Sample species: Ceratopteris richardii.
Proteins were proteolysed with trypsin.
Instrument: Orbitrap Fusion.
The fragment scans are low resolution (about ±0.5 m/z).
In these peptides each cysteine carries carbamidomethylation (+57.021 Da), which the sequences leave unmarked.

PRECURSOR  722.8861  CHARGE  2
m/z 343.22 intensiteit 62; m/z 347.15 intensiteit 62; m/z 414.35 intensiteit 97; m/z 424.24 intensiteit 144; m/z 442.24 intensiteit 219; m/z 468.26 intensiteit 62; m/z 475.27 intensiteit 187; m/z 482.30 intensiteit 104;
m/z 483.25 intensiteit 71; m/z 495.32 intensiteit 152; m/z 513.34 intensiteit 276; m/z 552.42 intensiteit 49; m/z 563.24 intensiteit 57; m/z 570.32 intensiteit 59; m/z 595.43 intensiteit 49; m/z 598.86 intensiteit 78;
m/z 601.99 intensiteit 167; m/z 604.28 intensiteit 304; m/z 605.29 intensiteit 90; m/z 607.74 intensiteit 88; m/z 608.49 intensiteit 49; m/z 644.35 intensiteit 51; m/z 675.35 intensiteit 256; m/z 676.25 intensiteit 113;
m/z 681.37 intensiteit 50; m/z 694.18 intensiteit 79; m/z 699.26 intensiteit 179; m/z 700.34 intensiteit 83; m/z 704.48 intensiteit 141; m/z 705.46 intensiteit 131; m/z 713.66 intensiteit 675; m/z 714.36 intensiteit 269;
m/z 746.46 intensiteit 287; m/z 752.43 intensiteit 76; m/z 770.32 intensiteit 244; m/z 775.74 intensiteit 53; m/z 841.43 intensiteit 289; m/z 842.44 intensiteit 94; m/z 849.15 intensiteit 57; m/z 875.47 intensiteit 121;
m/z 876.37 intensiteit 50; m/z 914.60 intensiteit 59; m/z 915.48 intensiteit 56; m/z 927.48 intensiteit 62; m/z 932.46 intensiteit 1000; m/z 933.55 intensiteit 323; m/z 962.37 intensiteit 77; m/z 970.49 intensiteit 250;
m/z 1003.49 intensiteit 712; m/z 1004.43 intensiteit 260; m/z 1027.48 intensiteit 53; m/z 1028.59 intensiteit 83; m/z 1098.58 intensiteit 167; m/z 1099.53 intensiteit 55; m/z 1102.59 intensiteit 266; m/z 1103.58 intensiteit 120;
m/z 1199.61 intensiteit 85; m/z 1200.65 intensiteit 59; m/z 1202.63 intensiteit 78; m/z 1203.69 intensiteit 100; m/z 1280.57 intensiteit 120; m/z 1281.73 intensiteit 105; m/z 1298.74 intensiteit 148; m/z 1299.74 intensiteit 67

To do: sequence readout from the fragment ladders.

Precursor at m/z 722.8861 and 2+, hence neutral mass 1443.758 Da.

y-ion series, C-terminus onward, starting at 19.018 (water plus a proton):
y(n) 347.15: +328.13 = an open gap
y(n) 475.27: +128.12 = K/Q
y(n) 604.28: +129.01 = E
y(n) 675.35: +71.07 = A
y(n) 746.46: +71.11 = A
y(n) 875.47: +129.01 = E
y(n) 932.46: +56.99 = G
y(n) 1003.49: +71.03 = A
y(n) 1102.59: +99.10 = V
From the last y ion to the whole peptide (MH+): 342.17 = a gap that may be R + W (this step gives no order)

b series, N-terminal end first, starting from the mass of a proton (1.007):
b(n) 343.22: +342.21 = a gap that may be R + W (this step gives no order)
b(n) 442.24: +99.02 = V
b(n) 513.34: +71.10 = A
b(n) 570.32: +56.98 = G
b(n) 699.26: +128.94 = E
b(n) 770.32: +71.06 = A
b(n) 841.43: +71.11 = A
b(n) 970.49: +129.06 = E
b(n) 1098.58: +128.09 = K/Q
b(n) 1199.61: +101.03 = T
b(n) 1298.74: +99.13 = V
Step from the final b ion to the whole peptide (MH+ - H2O): 128.01 = K/Q

Together the steps give [342.21 Da]VAGEAAE(K/Q)TV(K/Q), with each open stretch written as its mass.

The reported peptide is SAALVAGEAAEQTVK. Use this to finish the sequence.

- SAAL: calculated 342.190, observed 342.21
Whole peptide: calculated 1443.757 Da, measured 1443.758.

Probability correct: 99%
Interpreted peaks: 343.22 (b4+); 347.15 (y3+); 414.35 (a5+); 424.24 (b5-H2O+); 442.24 (b5+); 475.27 (y4+); 495.32 (b6-H2O+); 513.34 (b6+); 570.32 (b7+); 604.28 (y5+); 605.29 (y5+ iso1); 608.49 (y12++); 675.35 (y6+); 676.25 (y6+ iso1); 681.37 (b8-H2O+); 699.26 (b8+); 700.34 (b8+ iso1); 713.66 (parent-H2O++); 746.46 (y7+); 752.43 (b9-H2O+); 770.32 (b9+); 841.43 (b10+); 842.44 (b10+ iso1); 875.47 (y8+); 876.37 (y8+ iso1); 932.46 (y9+); 933.55 (y9+ iso1); 970.49 (b11+); 1003.49 (y10+); 1004.43 (y10+ iso1); 1098.58 (b12+); 1099.53 (b12+ iso1); 1102.59 (y11+); 1103.58 (y11+ iso1); 1199.61 (b13+); 1200.65 (b13+ iso1); 1280.57 (b14-H2O+); 1281.73 (b14-H2O+ iso1); 1298.74 (b14+); 1299.74 (b14+ iso1)